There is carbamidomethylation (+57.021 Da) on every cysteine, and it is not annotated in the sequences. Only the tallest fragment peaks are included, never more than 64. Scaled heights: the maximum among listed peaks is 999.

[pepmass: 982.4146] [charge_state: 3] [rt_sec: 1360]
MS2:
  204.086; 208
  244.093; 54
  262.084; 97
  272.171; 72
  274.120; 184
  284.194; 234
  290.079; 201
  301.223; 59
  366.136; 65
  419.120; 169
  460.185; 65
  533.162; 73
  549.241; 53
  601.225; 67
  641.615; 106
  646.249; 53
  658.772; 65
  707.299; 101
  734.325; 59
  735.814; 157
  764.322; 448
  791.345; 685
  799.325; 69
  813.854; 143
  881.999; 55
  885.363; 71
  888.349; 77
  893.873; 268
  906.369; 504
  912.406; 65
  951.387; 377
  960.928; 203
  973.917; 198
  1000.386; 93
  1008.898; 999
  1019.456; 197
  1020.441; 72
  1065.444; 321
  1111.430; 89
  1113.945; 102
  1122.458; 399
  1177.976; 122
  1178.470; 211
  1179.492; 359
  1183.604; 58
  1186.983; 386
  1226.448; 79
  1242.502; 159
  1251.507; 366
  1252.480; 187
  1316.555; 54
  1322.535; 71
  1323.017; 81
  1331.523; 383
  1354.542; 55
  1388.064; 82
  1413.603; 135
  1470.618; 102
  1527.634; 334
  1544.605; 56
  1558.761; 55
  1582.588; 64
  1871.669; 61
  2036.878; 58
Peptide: GLLCEENIDDCVGGPHCLN[Deamidated]GGQCVDR 99%
Molecular formula: C116H185N37O45S4
Calculated mass: 2944.2208 Da
Share of listed intensity explained: 82%
Neutral mass: 2944.222 Da
Fragment ions: 244.093 int EN, 262.084 int CE-CO, 274.120 int LC, 284.194 b3, 290.079 int CE, 419.120 int CEE, 533.162 int CEEN, 549.241 y4, 658.772 y11^2+, 707.299 y12^2+, 734.325 y6, 735.814 y13^2+, 764.322 y14^2+, 791.345 y7, 799.325 b7-NH3, 813.854 y15^2+, 885.363 y16-NH3^2+, 888.349 y8-H2O, 893.873 y16^2+, 906.369 y8, 912.406 b8-NH3, 951.387 y17^2+, 1000.386 y18-NH3^2+, 1008.898 y18^2+, 1019.456 y9, 1020.441 b18^2+, 1065.444 y19^2+, 1113.945 y20-NH3^2+, 1122.458 y20^2+, 1177.976 y21-H2O^2+, 1178.470 y21-NH3^2+, 1179.492 y10, 1186.983 y21^2+, 1242.502 y22-H2O^2+, 1251.507 y22^2+, 1316.555 y11, 1323.017 y23-NH3^2+, 1331.523 y23^2+, 1388.064 y24^2+, 1413.603 y12, 1470.618 y13, 1527.634 y14

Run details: The sample was obtained from Canis lupus lupus. Experimental condition: material: periodontal ligament stem cells. Proteins were cut into peptides with trypsin. Spectrometer: Q Exactive.